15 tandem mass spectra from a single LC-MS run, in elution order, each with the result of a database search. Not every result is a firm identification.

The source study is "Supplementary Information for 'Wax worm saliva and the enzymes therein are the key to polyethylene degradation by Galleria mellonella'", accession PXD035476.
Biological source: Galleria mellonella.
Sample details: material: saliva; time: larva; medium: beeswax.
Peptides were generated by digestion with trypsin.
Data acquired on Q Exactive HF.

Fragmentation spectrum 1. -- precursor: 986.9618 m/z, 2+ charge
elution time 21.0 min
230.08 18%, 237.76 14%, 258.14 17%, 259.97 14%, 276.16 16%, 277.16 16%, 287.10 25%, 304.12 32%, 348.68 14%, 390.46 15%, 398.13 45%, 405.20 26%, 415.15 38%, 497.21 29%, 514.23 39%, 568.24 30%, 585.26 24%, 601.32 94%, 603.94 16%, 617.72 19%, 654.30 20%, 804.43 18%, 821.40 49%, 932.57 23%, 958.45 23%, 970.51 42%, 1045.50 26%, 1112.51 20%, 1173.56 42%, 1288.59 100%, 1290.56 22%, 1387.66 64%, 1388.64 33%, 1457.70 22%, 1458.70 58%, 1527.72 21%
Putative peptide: DNGQVAVN(+0.98)GASHGYPVEEK isolated at M+1
Match confidence: 90%
Fragment assignments: y2 at 276.16, y3 at 405.20, y5 at 601.32, y7 at 821.40, y8 at 958.45, y9 at 1045.50, y11 at 1173.56, y12 at 1288.59, y13 at 1387.66, y14 at 1458.70, b2 at 230.08, b3 at 287.10, b4 at 415.15, b5 at 514.23, b6 at 585.26, y2-H2O at 258.14, b4-NH3 at 398.13, b5-NH3 at 497.21, b6-NH3 at 568.24

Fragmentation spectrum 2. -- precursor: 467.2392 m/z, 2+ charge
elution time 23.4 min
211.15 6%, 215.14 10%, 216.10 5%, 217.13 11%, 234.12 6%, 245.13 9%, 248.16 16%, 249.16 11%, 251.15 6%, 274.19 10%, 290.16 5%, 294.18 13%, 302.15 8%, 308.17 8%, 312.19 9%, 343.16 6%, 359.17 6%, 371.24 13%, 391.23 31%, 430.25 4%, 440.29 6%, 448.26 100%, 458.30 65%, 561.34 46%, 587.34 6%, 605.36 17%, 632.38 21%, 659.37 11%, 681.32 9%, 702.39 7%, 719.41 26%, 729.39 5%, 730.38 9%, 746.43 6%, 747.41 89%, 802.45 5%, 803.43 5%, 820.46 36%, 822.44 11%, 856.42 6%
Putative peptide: GEN(+0.98)AIGPFK
Match confidence: 99%
Error: +3.7 ppm
Fragment assignments: y2 at 294.18, y3 at 391.23, y4 at 448.26, y5 at 561.34, y6 at 632.38, y7 at 747.41, y4-H2O at 430.25, y7-NH3 at 730.38, int(PF-CO) at 217.13, int(PF) at 245.13, int(GPF) at 302.15

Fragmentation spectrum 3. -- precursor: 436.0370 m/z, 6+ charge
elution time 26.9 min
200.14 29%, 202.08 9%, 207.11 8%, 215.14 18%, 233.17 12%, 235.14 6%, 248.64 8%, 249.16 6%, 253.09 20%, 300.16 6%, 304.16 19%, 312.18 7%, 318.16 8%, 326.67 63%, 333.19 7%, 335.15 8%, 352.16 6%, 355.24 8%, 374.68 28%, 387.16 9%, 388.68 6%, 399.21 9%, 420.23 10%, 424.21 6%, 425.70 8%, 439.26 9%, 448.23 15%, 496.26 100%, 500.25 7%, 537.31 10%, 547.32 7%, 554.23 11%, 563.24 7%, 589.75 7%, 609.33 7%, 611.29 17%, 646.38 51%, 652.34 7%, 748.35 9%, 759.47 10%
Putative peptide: ELYGSVHNN(+0.98)GHSFSAYVHDPSHR
Match confidence: 70%
Alternatives: ELYGSVHN(+0.98)NGHSFSAYVHDPSHR (15%); ELYGSVHNNGHSFSAYVHDPSHR isolated at M+1 (5%)
Either deamidation, or the instrument picked a heavier isotope.
Fragment assignments under the best match: y2 at 312.18, y3 at 399.21, y4 at 496.26, y4²⁺ at 248.64, y5 at 611.29, y6 at 748.35, y6²⁺ at 374.68, y7²⁺ at 424.21, a2 at 215.14, int(VHD) at 352.16

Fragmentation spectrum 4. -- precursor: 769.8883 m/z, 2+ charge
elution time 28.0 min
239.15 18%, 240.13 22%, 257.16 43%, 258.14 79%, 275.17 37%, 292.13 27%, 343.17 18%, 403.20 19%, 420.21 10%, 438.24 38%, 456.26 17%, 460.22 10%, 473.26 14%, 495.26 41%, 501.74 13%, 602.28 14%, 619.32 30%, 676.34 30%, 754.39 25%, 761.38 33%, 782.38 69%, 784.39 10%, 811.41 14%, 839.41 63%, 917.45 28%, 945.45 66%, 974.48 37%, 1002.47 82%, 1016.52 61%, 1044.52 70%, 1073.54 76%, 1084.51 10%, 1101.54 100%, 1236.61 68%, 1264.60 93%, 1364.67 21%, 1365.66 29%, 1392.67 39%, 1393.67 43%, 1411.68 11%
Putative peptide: unidentified

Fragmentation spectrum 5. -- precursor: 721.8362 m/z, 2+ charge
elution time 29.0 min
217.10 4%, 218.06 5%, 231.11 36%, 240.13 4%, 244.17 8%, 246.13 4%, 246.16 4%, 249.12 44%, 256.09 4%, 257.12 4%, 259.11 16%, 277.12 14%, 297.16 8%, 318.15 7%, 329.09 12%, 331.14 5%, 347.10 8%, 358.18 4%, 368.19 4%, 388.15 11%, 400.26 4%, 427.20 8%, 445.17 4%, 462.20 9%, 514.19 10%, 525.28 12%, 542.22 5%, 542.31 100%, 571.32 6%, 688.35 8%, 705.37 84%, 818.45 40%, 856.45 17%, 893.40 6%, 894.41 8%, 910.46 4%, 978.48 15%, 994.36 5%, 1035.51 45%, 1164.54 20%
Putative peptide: EFEGC(+57.02)IYPAQAR isolated at M+2
Match confidence: 99%
Fragment assignments: y2 at 246.16, y5 at 542.31, y6 at 705.37, y7 at 818.45, y8 at 978.48, y9 at 1035.51, y10 at 1164.54, b2 at 277.12, y5-NH3 at 525.28, y6-NH3 at 688.35, b2-H2O at 259.11, b3-H2O at 388.15, a2 at 249.12, int(GC(+57.02)) at 218.06, int(PAQ) at 297.16, int(EGC(+57.02)-H2O) at 329.09, int(GC(+57.02)I) at 331.14, int(EGC(+57.02)) at 347.10, int(PAQA) at 368.19

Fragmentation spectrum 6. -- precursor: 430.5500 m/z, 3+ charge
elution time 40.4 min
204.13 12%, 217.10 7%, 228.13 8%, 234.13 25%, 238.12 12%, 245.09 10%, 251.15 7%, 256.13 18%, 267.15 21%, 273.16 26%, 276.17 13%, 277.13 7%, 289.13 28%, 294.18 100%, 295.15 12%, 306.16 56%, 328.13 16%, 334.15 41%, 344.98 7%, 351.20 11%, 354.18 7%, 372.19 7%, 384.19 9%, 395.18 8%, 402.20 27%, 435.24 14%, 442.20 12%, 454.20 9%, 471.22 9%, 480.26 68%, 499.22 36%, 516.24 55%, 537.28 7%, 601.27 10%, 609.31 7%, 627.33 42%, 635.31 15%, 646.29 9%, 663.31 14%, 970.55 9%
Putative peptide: (+57.02)-KSENFFWFK
Match confidence: 55%
Alternatives: K(+57.02)SENFFWFK (20%)
Localization is not certain.
Fragment assignments under the best match: y2 at 294.18, y3 at 480.26, y4 at 627.33, b2 at 273.16, b3 at 402.20, b4 at 516.24, b5 at 663.31, y2-H2O at 276.17, b2-NH3 at 256.13, b3-H2O at 384.19, b4-NH3 at 499.22, b5-NH3 at 646.29, a5 at 635.31, int(FF-CO) at 267.15, int(FF) at 295.15, int(FW-CO) at 306.16, int(FW) at 334.15

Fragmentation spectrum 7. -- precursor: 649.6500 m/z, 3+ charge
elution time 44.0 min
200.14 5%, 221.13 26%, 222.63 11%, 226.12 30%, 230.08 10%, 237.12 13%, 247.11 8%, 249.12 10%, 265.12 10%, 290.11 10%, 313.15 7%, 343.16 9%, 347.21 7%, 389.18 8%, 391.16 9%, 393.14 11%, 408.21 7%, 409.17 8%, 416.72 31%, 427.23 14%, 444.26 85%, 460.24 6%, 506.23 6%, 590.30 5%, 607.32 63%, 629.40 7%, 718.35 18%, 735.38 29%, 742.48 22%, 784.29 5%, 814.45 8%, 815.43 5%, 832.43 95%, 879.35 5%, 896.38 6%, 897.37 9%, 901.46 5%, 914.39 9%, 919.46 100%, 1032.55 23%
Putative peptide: GSYTYDNLISPQYPTAR isolated at M+1
Match confidence: 99%
Fragment assignments: y3 at 347.21, y4 at 444.26, y4²⁺ at 222.63, y5 at 607.32, y6 at 735.38, y7 at 832.43, y7²⁺ at 416.72, y8 at 919.46, y8²⁺ at 460.24, y9 at 1032.55, b4 at 409.17, b8 at 914.39, y4-NH3 at 427.23, y5-NH3 at 590.30, y6-NH3 at 718.35, y7-NH3²⁺ at 408.21, b3-H2O at 290.11, b4-H2O at 391.16, b8-H2O at 896.38, b8-NH3 at 897.37, int(PQ) at 226.12, int(DN) at 230.08, int(YT-CO) at 237.12, int(YT-H2O) at 247.11, int(YT) at 265.12, int(SPQ) at 313.15, int(DNL) at 343.16, int(PQY) at 389.18, int(YDN) at 393.14, int(YDNL) at 506.23

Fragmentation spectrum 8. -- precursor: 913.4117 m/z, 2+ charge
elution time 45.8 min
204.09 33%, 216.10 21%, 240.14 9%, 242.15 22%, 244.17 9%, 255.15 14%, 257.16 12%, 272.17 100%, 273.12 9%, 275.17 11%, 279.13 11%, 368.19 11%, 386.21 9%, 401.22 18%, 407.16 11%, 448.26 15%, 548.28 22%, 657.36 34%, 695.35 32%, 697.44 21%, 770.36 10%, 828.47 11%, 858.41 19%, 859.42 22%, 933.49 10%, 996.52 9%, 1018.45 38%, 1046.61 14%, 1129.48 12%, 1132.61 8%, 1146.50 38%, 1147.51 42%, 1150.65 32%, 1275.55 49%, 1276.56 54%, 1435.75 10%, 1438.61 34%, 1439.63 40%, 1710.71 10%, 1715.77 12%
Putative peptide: IGSQYEQC(+57.02)YFFEPR isolated at M+2
Match confidence: 99%
Fragment assignments: y2 at 272.17, y3 at 401.22, y4 at 548.28, y5 at 695.35, y6 at 858.41, y7 at 1018.45, y8 at 1146.50, y9 at 1275.55, y10 at 1438.61, y13 at 1710.71, b4 at 386.21, b9 at 1129.48, y2-NH3 at 255.15, b3-H2O at 240.14, b4-H2O at 368.19, int(SQ) at 216.10, int(GSQ) at 273.12, y6 M+1 at 859.42, y8 M+1 at 1147.51, y9 M+1 at 1276.56, y10 M+1 at 1439.63

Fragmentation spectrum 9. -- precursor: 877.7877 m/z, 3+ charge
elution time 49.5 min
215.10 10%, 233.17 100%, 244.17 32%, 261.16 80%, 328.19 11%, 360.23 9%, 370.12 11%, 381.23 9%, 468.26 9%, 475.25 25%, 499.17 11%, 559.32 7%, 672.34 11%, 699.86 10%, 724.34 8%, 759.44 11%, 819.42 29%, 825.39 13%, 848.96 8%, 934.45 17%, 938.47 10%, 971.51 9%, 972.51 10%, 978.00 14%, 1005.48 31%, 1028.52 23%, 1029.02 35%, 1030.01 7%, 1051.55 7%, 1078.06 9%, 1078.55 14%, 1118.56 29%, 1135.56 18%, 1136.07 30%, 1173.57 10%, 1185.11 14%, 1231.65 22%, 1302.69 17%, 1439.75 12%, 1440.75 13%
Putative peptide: FLVDVTGSDKQHALIADFGFSHPK isolated at M+2
Match confidence: 99%
Fragment assignments: y2 at 244.17, y3 at 381.23, y4 at 468.26, y6 at 672.34, y9 at 1005.48, y10 at 1118.56, y11 at 1231.65, y12 at 1302.69, y13 at 1439.75, y18²⁺ at 978.00, y19²⁺ at 1028.52, y20²⁺ at 1078.06, y21²⁺ at 1135.56, y22²⁺ at 1185.11, b2 at 261.16, b3 at 360.23, b4 at 475.25, b8 at 819.42, b9 at 934.45, b13²⁺ at 699.86, b11-NH3 at 1173.57, a2 at 233.17, int(VD) at 215.10, int(LVD) at 328.19, y19²⁺ M+1 at 1029.02, y21²⁺ M+1 at 1136.07, y13 M+1 at 1440.75

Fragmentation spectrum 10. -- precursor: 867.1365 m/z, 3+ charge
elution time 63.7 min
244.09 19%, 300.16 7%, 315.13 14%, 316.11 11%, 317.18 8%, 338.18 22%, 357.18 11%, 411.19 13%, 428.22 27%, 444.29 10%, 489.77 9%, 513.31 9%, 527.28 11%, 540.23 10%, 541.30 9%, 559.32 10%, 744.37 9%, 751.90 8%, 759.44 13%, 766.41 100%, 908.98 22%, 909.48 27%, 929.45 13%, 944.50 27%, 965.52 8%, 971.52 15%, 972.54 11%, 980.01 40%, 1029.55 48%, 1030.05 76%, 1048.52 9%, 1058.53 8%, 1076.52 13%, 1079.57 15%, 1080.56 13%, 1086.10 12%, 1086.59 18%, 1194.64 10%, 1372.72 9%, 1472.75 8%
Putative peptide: IADQIVAAGLDPLEVDRLELEYR isolated at M+1
Match confidence: 90%
Fragment assignments: y2 at 338.18, y7²⁺ at 489.77, y12²⁺ at 766.41, y15²⁺ at 908.98, y16²⁺ at 944.50, y17²⁺ at 980.01, y18²⁺ at 1029.55, y19²⁺ at 1086.10, b3 at 300.16, b4 at 428.22, b5 at 541.30, b4-NH3 at 411.19, a5 at 513.31, int(DQ) at 244.09, int(ADQ) at 315.13, int(DQI) at 357.18, y15²⁺ M+1 at 909.48, y18²⁺ M+1 at 1030.05, y19²⁺ M+1 at 1086.59

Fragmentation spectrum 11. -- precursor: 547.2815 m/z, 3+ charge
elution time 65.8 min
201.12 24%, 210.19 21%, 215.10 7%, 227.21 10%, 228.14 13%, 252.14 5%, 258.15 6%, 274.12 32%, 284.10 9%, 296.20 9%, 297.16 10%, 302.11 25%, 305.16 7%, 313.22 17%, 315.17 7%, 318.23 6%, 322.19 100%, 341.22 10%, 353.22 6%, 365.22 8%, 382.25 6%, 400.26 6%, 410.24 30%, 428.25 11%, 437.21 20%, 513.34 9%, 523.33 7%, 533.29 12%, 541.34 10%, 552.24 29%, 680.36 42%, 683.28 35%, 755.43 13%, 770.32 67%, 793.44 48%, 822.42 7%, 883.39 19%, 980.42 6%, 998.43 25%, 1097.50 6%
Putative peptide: LGGISIVDLSMDDFR isolated at M+2
Match confidence: 99%
Fragment assignments: y2 at 322.19, y3 at 437.21, y4 at 552.24, y5 at 683.28, y6 at 770.32, y7 at 883.39, y8 at 998.43, y9 at 1097.50, b3 at 228.14, b4 at 341.22, b5 at 428.25, b6 at 541.34, b8 at 755.43, y2-NH3 at 305.16, y8-H2O at 980.42, b5-H2O at 410.24, b6-H2O at 523.33, a4 at 313.22, a5 at 400.26, a6 at 513.34, int(IS) at 201.12, int(VD) at 215.10, int(GIS) at 258.15, int(GGIS) at 315.17

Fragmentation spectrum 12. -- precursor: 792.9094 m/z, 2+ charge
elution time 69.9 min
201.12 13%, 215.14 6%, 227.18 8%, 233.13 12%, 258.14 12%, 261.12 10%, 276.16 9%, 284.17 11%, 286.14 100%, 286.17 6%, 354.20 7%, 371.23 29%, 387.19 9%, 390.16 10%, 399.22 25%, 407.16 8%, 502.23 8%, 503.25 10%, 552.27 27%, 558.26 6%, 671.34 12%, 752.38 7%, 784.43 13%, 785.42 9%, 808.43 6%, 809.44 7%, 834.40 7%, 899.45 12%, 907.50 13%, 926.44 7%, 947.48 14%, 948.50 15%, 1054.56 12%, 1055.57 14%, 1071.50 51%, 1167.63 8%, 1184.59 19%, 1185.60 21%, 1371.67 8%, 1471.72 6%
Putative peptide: IGDLLGDFSIFEEK isolated at M+2
Match confidence: 99%
Fragment assignments: y2 at 276.16, y4 at 552.27, y6 at 752.38, y7 at 899.45, y9 at 1071.50, y10 at 1184.59, b3 at 286.14, b4 at 399.22, y3-H2O at 387.19, a3 at 258.14, a4 at 371.23, int(SI) at 201.12, int(LL) at 227.18, int(GDFS) at 407.16, y10 M+1 at 1185.60

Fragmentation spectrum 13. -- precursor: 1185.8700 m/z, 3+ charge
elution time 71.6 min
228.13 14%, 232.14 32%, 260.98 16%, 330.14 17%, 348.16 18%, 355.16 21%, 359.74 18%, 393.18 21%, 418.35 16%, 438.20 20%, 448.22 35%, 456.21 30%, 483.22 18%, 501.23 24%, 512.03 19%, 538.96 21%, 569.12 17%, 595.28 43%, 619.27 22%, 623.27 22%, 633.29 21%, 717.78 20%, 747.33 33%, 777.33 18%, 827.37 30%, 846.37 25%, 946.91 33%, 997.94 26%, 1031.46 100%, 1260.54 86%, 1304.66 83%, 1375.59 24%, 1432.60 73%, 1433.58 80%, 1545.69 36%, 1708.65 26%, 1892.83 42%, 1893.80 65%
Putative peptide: N(+0.98)GTNLDPEQTYQVVTPSYLGDGGDGFTMFSEGR isolated at M+2
Match confidence: 55%
Alternatives: NGTN(+0.98)LDPEQTYQVVTPSYLGDGGDGFTMFSEGR isolated at M+2 (25%)
Fragment assignments under the best match: y2 at 232.14, y4 at 448.22, y5 at 595.28, y7 at 827.37, y9 at 1031.46, y12 at 1260.54, y14 at 1432.60, y15 at 1545.69, y18 at 1892.83, y18²⁺ at 946.91, b5 at 501.23, b5-H2O at 483.22, int(NL) at 228.13, int(PSY-H2O) at 330.14, int(PSY) at 348.16, int(PEQ) at 355.16, int(QTY) at 393.18, int(PEQT) at 456.21, int(PEQTY) at 619.27, int(PSYLGD) at 633.29, int(PEQTYQ) at 747.33

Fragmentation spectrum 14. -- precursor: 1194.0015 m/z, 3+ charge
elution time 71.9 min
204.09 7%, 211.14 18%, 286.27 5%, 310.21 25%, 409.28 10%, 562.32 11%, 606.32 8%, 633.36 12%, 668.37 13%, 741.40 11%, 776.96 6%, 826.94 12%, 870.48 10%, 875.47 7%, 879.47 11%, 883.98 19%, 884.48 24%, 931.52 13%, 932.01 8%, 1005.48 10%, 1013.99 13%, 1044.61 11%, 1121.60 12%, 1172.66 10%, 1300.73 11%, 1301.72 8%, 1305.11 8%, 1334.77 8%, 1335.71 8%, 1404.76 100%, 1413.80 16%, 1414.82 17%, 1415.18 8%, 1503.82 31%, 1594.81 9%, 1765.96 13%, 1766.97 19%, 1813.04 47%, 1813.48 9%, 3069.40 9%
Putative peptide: KVLGNSLVHESVAFNGIPLVVPSVLEQYQTALR isolated at M+2
Match confidence: 90%
Fragment assignments: y7 at 879.47, y9 at 1121.60, y12 at 1404.76, y13 at 1503.82, y16 at 1813.04, b13 at 1334.77, b14²⁺ at 741.40, b16²⁺ at 826.94, b17 at 1765.96, b18²⁺ at 932.01, b2-NH3 at 211.14, b9-NH3 at 931.52, int(PLV) at 310.21, int(PLVV) at 409.28, b17 M+1 at 1766.97

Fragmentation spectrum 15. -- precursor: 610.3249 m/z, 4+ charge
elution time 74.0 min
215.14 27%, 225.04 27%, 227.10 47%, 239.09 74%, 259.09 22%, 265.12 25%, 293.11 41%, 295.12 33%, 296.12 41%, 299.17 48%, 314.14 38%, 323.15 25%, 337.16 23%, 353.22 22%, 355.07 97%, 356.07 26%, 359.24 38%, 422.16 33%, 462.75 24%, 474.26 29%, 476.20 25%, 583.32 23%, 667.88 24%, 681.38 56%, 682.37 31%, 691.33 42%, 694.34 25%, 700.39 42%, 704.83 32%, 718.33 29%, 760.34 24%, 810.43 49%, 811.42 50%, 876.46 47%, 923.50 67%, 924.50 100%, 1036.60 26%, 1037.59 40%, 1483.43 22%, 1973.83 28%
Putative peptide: YEELGVPESVLNAILEAHNAIR isolated at M+1
Match confidence: 85%
Alternatives: YEELGVPESVLNAILEAHN(+0.98)AIR (5%)
Either deamidation, or the instrument picked a heavier isotope.
Fragment assignments under the best match: y3 at 359.24, y6 at 681.38, y7 at 810.43, y8 at 923.50, y9 at 1036.60, y12²⁺ at 667.88, b2 at 293.11, b3 at 422.16, b6 at 691.33, a2 at 265.12, int(PES-H2O) at 296.12, int(LNA) at 299.17, int(PES) at 314.14, int(AHN) at 323.15